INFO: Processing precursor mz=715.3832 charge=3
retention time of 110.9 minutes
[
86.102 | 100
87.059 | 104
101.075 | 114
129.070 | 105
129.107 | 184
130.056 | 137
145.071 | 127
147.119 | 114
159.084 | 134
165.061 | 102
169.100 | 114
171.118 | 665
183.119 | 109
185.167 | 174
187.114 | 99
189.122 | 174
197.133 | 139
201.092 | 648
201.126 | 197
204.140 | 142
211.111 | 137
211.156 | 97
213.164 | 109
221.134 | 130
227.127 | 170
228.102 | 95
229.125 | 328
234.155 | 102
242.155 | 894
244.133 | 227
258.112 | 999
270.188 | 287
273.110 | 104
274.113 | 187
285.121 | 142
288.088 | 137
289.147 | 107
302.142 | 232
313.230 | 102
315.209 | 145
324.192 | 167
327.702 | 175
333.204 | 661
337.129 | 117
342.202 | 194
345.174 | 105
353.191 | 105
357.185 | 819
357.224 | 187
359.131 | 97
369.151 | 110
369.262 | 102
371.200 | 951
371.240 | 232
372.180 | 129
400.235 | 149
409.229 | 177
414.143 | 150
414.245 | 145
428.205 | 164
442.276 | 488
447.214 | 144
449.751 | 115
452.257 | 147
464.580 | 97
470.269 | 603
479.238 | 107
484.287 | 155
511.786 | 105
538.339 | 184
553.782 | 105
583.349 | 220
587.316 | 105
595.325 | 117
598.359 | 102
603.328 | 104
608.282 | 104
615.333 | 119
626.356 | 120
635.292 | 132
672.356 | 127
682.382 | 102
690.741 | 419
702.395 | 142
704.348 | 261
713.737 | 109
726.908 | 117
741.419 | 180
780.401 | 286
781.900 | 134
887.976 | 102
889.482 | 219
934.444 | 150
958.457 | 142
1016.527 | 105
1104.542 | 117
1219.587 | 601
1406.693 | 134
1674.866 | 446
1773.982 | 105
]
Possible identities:
* IGAEVLGVSVDSEFSHLAWK | 99%
Theoretical neutral mass: 2143.0950 Da | Mass error: +15.3 ppm | Order taken from the database: I1-G2, G7-V10, S12-F14, H16-A18
Peak identities:
mz,ion
147.119,y1
333.204,y2
327.702,y5^2+
741.419,y6
1104.542,y9
1219.587,y10
1674.866,y15
1773.982,y16
171.118,b2
242.155,b3
371.200,b4
470.269,b5
583.349,b6
129.107,y1-H2O
353.191,b4-H2O
452.257,b5-H2O
442.276,a5
244.133,int(GVS)
258.112,int(GAE)
270.188,int(VLG)
302.142,int(SVD)
357.185,int(GAEV)
357.224,int(LGVS)
369.262,int(VLGV)
372.180,int(FSH)
409.229,int(SHLA)

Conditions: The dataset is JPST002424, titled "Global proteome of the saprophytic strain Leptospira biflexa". The proteins underwent trypsin digestion. The instrument in this experiment was Q Exactive.